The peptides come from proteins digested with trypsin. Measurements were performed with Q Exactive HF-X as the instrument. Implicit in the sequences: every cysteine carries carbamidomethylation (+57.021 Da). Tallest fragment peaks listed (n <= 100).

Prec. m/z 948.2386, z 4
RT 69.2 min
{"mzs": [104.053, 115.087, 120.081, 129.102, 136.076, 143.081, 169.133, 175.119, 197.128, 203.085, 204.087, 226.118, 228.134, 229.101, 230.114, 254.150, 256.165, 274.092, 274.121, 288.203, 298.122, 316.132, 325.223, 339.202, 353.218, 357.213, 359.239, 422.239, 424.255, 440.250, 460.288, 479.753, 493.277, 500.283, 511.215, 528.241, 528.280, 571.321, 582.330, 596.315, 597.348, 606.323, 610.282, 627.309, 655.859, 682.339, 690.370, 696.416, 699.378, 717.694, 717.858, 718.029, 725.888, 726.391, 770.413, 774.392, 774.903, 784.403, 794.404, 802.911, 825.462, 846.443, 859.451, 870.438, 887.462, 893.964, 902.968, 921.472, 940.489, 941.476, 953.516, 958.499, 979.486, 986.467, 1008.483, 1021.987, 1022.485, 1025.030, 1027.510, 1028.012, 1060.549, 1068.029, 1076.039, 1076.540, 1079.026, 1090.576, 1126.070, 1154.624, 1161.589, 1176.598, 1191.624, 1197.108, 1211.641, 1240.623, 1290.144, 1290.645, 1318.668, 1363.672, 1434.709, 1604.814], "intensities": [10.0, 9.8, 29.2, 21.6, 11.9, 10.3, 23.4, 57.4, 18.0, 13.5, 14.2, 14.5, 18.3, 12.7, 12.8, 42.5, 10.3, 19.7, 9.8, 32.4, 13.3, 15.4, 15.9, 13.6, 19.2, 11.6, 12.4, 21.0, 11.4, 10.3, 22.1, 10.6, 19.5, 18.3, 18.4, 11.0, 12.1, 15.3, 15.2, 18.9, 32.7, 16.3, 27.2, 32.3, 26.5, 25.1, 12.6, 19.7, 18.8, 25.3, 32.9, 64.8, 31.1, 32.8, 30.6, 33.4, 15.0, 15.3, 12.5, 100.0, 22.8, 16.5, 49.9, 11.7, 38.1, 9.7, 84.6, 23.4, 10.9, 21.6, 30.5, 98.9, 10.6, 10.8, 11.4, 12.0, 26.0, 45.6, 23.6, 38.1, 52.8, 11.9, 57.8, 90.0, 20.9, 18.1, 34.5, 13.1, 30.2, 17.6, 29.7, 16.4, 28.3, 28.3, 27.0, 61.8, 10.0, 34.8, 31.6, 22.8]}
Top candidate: VGAADNVFLAPVGVSAAMAMLSLGLAGDTHQEVHTALR
Match confidence: firm, 99%
Modifications: none
Calculated monoisotopic mass: 3788.9342 Da
Bond coverage: 28 of 37
Measured neutral mass: 3788.925 Da
Order not shown by the fragments: V1-A3, A4-N6, F8-L9, P11-V12, M20-L21, G24-L25, G27-D28
Assigned peaks:
- 175.119: y1
- 288.203: y2
- 359.239: y3
- 460.288: y4
- 597.348: y5
- 696.416: y6
- 825.462: y7
- 953.516: y8
- 1090.576: y9
- 1191.624: y10
- 596.315: y10++
- 1363.672: y12
- 682.339: y12++
- 1434.709: y13
- 717.858: y13++
- 1604.814: y15
- 802.911: y15++
- 859.451: y16++
- 902.968: y17++
- 1025.030: y19++
- 1060.549: y20++
- 1126.070: y21++
- 1161.589: y22++
- 1197.108: y23++
- 1240.623: y24++
- 1318.668: y26++
- 228.134: b3
- 528.241: b6
- 627.309: b7
- 887.462: b9
- 958.499: b10
- 1154.624: b12
- 1211.641: b13
- 794.404: y15-NH3++
- 893.964: y17-H2O++
- 511.215: b6-NH3
- 610.282: b7-NH3
- 870.438: b9-NH3
- 940.489: b10-H2O
- 941.476: b10-NH3
- 129.102: a2
- 115.087: int(AA-CO)
- 143.081: int(AA)
- 169.133: int(PV-CO)
- 197.128: int(PV)
- 203.085: int(AM)
- 230.114: int(SAA)
- 254.150: int(PVG)
- 256.165: int(VGV)
- 274.121: int(AAM)
- 353.218: int(PVGV)
- 440.250: int(PVGVS)
- 104.053: imm M
- 120.081: imm F